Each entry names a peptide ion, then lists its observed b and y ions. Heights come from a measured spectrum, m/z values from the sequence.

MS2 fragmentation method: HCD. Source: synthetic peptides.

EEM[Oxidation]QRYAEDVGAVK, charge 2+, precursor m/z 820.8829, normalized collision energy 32
x:147.113; I:66; assignment:y1
x:246.181; I:67; assignment:y2
x:259.092; I:4; assignment:b2
x:317.218; I:19; assignment:y3
x:374.240; I:43; assignment:y4
x:406.128; I:3; assignment:b3
x:473.308; I:100; assignment:y5
x:584.732; I:37; assignment:b9^2
x:588.335; I:16; assignment:y6
x:634.267; I:10; assignment:b10^2
x:662.777; I:40; assignment:b11^2
x:690.288; I:4; assignment:b5
x:691.840; I:17; assignment:y12^2
x:698.296; I:13; assignment:b12^2
x:717.378; I:8; assignment:y7
x:756.362; I:12; assignment:y13^2
x:788.415; I:9; assignment:y8
x:924.388; I:8; assignment:b7
x:951.478; I:16; assignment:y9
x:1053.431; I:12; assignment:b8
x:1168.458; I:74; assignment:b9
x:1267.526; I:15; assignment:b10
x:1324.547; I:15; assignment:b11
x:1395.584; I:41; assignment:b12
x:1494.653; I:18; assignment:b13

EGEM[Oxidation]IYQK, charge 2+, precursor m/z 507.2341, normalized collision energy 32
x:147.113; I:72; assignment:y1
x:187.071; I:12; assignment:b2
x:275.171; I:40; assignment:y2
x:316.114; I:5; assignment:b3
x:349.681; I:7; assignment:y5^2
x:438.235; I:100; assignment:y3
x:463.149; I:7; assignment:b4
x:551.319; I:53; assignment:y4
x:576.233; I:3; assignment:b5
x:698.354; I:29; assignment:y5
x:827.397; I:9; assignment:y6
x:884.418; I:12; assignment:y7

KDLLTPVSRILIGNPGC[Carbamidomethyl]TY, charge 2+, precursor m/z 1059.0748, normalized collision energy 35
x:182.081; I:19; assignment:y1
x:244.129; I:31; assignment:b2
x:283.129; I:21; assignment:y2
x:357.213; I:25; assignment:b3
x:443.159; I:11; assignment:y3
x:470.297; I:15; assignment:b4
x:571.345; I:22; assignment:b5
x:597.234; I:100; assignment:y5
x:760.962; I:8; assignment:b14^2
x:1010.599; I:8; assignment:b9
x:1123.683; I:8; assignment:b10
x:1236.767; I:13; assignment:b11
x:1349.851; I:13; assignment:b12
x:1350.683; I:6; assignment:y12
x:1520.916; I:13; assignment:b14
x:1546.805; I:23; assignment:y14

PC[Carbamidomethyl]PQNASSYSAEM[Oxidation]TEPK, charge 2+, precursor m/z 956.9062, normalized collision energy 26
x:244.166; I:18; assignment:y2
x:258.091; I:43; assignment:b2
x:483.202; I:2; assignment:b4
x:597.245; I:2; assignment:b5
x:621.291; I:5; assignment:y5
x:668.282; I:8; assignment:b6
x:750.334; I:2; assignment:y6
x:755.314; I:2; assignment:b7
x:821.371; I:4; assignment:y7
x:828.365; I:100; assignment:y15^2
x:908.380; I:23; assignment:y16^2
x:1005.409; I:1; assignment:b9
x:1071.466; I:4; assignment:y9
x:1158.498; I:6; assignment:y10
x:1163.479; I:2; assignment:b11
x:1245.530; I:19; assignment:y11
x:1316.568; I:6; assignment:y12
x:1430.610; I:5; assignment:y13
x:1655.722; I:15; assignment:y15

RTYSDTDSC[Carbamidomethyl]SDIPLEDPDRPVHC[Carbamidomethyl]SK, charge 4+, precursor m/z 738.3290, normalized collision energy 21
x:420.180; I:2; assignment:b7^2
x:463.696; I:4; assignment:b8^2
x:517.252; I:17; assignment:y13^3
x:543.711; I:2; assignment:b9^2
x:548.272; I:3; assignment:y9^2
x:554.947; I:3; assignment:y14^3
x:587.227; I:1; assignment:b10^2
x:623.278; I:3; assignment:b5
x:644.741; I:19; assignment:b11^2
x:670.307; I:2; assignment:y11^2
x:675.644; I:3; assignment:y17^3
x:701.283; I:8; assignment:b12^2
x:704.654; I:2; assignment:y18^3
x:724.326; I:3; assignment:b6
x:726.849; I:3; assignment:y12^2
x:727.356; I:3; assignment:y6
x:775.375; I:100; assignment:y13^2
x:831.917; I:6; assignment:y14^2
x:839.353; I:6; assignment:b7
x:889.431; I:7; assignment:y15^2
x:926.385; I:4; assignment:b8
x:932.947; I:12; assignment:y16^2
x:1012.962; I:3; assignment:y17^2
x:1086.416; I:2; assignment:b9
x:1288.475; I:11; assignment:b11
x:1401.559; I:3; assignment:b12

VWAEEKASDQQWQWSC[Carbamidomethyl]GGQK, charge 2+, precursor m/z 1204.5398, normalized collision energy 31
x:147.113; I:3; assignment:y1
x:286.155; I:43; assignment:b2
x:332.193; I:15; assignment:y3
x:357.192; I:29; assignment:b3
x:389.214; I:35; assignment:y4
x:486.235; I:21; assignment:b4
x:549.245; I:49; assignment:y5
x:615.277; I:32; assignment:b5
x:636.277; I:100; assignment:y6
x:743.372; I:12; assignment:b6
x:814.409; I:50; assignment:b7
x:822.356; I:98; assignment:y7
x:897.405; I:25; assignment:y15^2
x:901.441; I:16; assignment:b8
x:950.415; I:51; assignment:y8
x:961.926; I:24; assignment:y16^2
x:1016.468; I:49; assignment:b9
x:1026.447; I:20; assignment:y17^2
x:1061.966; I:51; assignment:y18^2
x:1136.494; I:50; assignment:y9
x:1144.527; I:9; assignment:b10
x:1155.006; I:19; assignment:y19^2
x:1264.553; I:25; assignment:y10
x:1272.585; I:16; assignment:b11
x:1392.611; I:44; assignment:y11
x:1458.665; I:9; assignment:b12
x:1507.638; I:16; assignment:y12
x:1586.723; I:9; assignment:b13
x:1594.670; I:22; assignment:y13
x:1665.707; I:18; assignment:y14

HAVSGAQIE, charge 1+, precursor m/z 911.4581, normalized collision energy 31
x:209.103; I:83; assignment:b2
x:308.172; I:73; assignment:b3
x:389.203; I:7; assignment:y3
x:395.204; I:25; assignment:b4
x:452.225; I:16; assignment:b5
x:523.262; I:62; assignment:b6
x:651.321; I:100; assignment:b7
x:703.362; I:9; assignment:y7
x:764.405; I:64; assignment:b8